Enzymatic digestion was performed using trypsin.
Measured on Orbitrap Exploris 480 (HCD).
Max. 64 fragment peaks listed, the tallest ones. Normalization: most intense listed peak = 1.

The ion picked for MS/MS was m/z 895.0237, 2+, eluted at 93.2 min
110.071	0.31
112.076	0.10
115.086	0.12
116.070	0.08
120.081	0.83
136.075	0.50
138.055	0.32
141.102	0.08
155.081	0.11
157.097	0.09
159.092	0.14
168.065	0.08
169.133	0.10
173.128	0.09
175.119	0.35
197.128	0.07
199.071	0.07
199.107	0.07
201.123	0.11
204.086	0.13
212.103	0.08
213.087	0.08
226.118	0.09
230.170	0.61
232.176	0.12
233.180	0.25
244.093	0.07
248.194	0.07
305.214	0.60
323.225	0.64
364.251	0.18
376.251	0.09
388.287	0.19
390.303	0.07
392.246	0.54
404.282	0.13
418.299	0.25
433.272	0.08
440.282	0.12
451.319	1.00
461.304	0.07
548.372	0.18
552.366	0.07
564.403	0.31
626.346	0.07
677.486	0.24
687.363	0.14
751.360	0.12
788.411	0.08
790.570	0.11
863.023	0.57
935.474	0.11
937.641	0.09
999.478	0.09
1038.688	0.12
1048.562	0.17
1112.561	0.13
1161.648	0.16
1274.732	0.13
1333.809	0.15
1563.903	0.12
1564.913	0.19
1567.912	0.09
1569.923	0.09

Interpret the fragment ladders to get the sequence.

Given a precursor m/z of 895.0237 and a charge of 2+, the neutral mass equals 1788.033 Da.

y series from the C-terminal end, starting value H2O + H+ (19.018):
y1 451.319: +432.301 = K(+304.21)
y2 564.403: +113.084 = L/I
y3 677.486: +113.083 = L/I
y4 790.570: +113.084 = L/I
y5 937.641: +147.071 = F
y6 1038.688: +101.047 = T
The last y ion falls 750.35 short of MH+, which corresponds to a gap, left open

Starting from a proton (1.007), the b series reads from the N-terminus:
b1 392.246: +391.239 = S with the terminal +304.21
b? 751.360: +359.114 = a gap, left open
b? 999.478: +248.118 = a gap (could be F + T, in either order)
b? 1112.561: +113.083 = L/I
MH+ minus water minus the last b ion: 658.47 = a gap, left open

These steps get as far as (+304.21)-S<gap 359.114>TFLLLK(+304.21), leaving the gaps open. Read L as L or I.

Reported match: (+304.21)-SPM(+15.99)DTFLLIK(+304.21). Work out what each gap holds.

Gap 359.114 -> PM(+15.99)D (359.115)
Its calculated mass is 1788.035 Da, and the precursor gives 1788.033.

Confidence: 0.99
Ions assigned: y1 at 451.319, y2 at 564.403, y3 at 677.486, y4 at 790.570, y5 at 937.641, y6 at 1038.688, b1 at 392.246, b4 at 751.360, b6 at 999.478, b7 at 1112.561, y9-CH4SO at 1333.809, b4-CH4SO at 687.363, b5-CH4SO at 788.411, b6-CH4SO at 935.474, b7-CH4SO at 1048.562, b8-CH4SO at 1161.648, b9-CH4SO at 1274.732, a1 at 364.251, a2 at 461.304, precursor-CH4SO 2+ at 863.023, imm. F at 120.081, intact tag at 305.214